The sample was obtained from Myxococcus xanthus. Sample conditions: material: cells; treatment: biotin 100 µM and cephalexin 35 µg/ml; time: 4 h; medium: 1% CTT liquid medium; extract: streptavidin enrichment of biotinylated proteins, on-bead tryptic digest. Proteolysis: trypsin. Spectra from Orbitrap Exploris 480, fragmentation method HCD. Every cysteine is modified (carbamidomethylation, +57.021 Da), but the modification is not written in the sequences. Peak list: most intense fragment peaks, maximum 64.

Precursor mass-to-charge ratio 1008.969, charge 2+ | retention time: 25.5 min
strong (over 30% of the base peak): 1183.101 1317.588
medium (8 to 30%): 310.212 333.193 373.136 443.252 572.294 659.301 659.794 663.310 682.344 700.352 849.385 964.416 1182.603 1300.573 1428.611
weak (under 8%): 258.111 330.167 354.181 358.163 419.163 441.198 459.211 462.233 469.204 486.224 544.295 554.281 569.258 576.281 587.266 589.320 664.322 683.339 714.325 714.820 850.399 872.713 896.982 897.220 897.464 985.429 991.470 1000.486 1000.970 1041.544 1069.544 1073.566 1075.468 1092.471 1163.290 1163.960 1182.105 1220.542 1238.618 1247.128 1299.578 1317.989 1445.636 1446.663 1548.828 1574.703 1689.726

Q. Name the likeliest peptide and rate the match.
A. LTLDEQPQQDWSNEWK, 0.99

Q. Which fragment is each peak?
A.
1317.588	y10
700.352	b6
663.310	y5
443.252	b4
849.385	y6
572.294	b5
964.416	y7
333.193	y2
1300.573	y10-17
1428.611	y11-17
310.212	b3-18
659.301	y10^2
682.344	b6-18
373.136	internal DEQ
554.281	b5-18
1092.471	y8
1689.726	y13
330.167	internal TLD
1445.636	y11
486.224	internal LDEQ
459.211	internal TLDE
469.204	internal PQQD
1574.703	y12
358.163	internal LDE
576.281	y4
714.820	y11-17^2
1299.578	y10-18
1220.542	y9
1075.468	y8-17
462.233	y3
258.111	internal EQ
354.181	internal QPQ
714.325	y11-18^2